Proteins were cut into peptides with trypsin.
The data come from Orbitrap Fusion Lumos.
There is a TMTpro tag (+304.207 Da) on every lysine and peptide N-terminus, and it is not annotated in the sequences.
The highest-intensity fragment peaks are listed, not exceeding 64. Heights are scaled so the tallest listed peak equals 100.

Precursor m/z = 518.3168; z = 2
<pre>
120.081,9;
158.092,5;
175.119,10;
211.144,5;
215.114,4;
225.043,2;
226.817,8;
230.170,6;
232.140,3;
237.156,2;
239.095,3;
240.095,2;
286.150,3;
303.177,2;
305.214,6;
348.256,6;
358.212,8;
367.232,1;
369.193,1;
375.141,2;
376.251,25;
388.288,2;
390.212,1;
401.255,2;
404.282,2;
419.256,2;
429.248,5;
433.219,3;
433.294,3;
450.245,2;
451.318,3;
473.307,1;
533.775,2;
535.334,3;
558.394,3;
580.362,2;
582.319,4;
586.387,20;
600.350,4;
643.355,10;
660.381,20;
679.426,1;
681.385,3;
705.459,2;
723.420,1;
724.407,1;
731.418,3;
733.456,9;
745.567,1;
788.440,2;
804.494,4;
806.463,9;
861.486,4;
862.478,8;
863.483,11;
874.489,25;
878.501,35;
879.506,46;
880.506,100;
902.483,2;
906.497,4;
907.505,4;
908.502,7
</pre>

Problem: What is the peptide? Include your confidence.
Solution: APLFAGR
Probability: 0.99

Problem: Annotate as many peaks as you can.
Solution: immonium F (120.08); y1-NH3 (158.09); y1 (175.12); y2-NH3 (215.11); y2 (232.14); y3-NH3 (286.15); y3 (303.18); tag ion (305.21); a1 (348.26); internal PLF (358.21); b1 (376.25); internal PLFA (429.25); y4-NH3 (433.22); y4 (450.25); b2 (473.31); a3 (558.39); b3 (586.39); y6-NH3 (643.36); y6 (660.38); a4 (705.46); b4 (733.46); b5 (804.49)